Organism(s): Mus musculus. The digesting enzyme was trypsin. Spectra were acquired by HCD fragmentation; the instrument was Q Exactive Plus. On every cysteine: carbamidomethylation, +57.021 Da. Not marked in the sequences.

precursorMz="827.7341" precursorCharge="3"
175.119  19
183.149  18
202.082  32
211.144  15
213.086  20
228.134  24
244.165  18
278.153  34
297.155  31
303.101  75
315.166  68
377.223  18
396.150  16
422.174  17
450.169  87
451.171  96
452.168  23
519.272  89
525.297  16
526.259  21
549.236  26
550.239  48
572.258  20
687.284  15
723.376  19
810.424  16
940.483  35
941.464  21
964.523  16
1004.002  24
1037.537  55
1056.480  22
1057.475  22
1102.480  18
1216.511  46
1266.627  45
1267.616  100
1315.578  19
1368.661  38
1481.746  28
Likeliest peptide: NSLCPSGGNILTPLLQQ[Deamidated]DCHQK
Chance of being right: 0.45
Lower-ranked matches: NSLCPSGGNILTPLLQ[Deamidated]QDCHQK (0.40)
These differ only in where the modification sits.
Taxon: Mus musculus; Measured neutral mass: 2480.180 Da
Ion assignments (first sequence):
202.08 b2
297.16 b3-18
315.17 b3
572.26 b5
687.28 y5
1004.00 y18^2+
1057.48 y8
1267.62 y10
1368.66 y11
1481.75 y12